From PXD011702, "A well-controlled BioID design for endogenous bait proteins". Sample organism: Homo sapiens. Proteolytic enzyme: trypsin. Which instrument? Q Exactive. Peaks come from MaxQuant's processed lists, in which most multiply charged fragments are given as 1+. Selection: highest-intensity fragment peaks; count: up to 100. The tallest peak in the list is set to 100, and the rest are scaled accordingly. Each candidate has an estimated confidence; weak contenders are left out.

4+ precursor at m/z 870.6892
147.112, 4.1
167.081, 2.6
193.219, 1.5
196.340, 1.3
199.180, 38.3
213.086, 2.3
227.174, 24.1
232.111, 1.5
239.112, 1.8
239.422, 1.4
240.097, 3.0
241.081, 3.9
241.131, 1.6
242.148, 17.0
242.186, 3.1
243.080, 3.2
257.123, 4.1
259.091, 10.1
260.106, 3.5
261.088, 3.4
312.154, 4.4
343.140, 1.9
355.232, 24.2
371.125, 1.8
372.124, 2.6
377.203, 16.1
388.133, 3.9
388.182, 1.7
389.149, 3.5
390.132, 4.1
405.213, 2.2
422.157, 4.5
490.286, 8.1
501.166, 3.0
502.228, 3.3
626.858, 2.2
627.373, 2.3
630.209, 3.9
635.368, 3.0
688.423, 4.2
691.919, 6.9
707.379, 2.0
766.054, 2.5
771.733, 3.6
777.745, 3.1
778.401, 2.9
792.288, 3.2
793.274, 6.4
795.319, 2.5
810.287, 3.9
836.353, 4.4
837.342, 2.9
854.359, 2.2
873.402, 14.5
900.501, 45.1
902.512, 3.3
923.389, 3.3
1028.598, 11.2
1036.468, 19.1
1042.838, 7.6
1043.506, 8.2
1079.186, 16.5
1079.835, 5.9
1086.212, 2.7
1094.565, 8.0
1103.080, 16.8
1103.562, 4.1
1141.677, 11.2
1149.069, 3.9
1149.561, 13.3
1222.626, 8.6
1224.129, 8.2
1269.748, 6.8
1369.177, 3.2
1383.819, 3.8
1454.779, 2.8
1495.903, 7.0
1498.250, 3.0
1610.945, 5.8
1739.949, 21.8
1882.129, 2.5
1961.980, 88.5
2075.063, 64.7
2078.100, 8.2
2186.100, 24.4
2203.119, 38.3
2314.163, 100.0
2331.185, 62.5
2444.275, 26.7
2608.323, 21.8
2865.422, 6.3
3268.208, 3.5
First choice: ILQMEEEYIQQLC(+119.00)EDIIQLKPDVVITEK
How sure: fairly high
Modified residues: cysteinylation on C13; Molecular formula: C152H251N35O51S3; Calculated monoisotopic mass: 3478.7285 Da; Precursor error: -0.2 ppm; Share of listed intensity explained: 80%; Bonds covered: 21 of 27; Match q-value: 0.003; Protein's organism: Homo sapiens; Order not shown by the fragments: M4-E5, P21-D22, T26-E27
Ions assigned:
2314.163 y(19)-NH3
1961.980 y(16)
2075.063 y(17)
2331.185 y(19)
900.501 y(8)
199.180 a(2)
2203.119 y(18)
2444.275 y(20)
2186.100 y(18)-NH3
355.232 b(3)
227.174 b(2)
1739.949 y(15)
1036.468 b(8)
242.148 int. LQ
377.203 y(3)
873.402 b(7)
1149.561 b(9)
1028.598 y(9)
1141.677 y(10)
259.091 int. EE
1222.626 y(20)^2
490.286 y(4)
1495.903 y(13)
691.919 y(12)^2
1269.748 y(11)
2865.422 y(23)
1610.945 y(14)
422.157 int. EEY
312.154 int. PDV
688.423 y(6)
390.132 int. MEE
257.123 int. QQ
147.112 y(1)
241.081 int. EE-H2O
388.133 int. EEE
260.106 int. QM
389.149 int. QME
261.088 int. ME
502.228 int. LQME
243.080 int. ME-H2O
242.186 int. LK
777.745 y(19)^3
635.368 y(11)^2
372.124 int. MEE-H2O
213.086 int. PD
405.213 int. YIQ
626.858 y(11)-NH3^2
232.111 int. QM-CO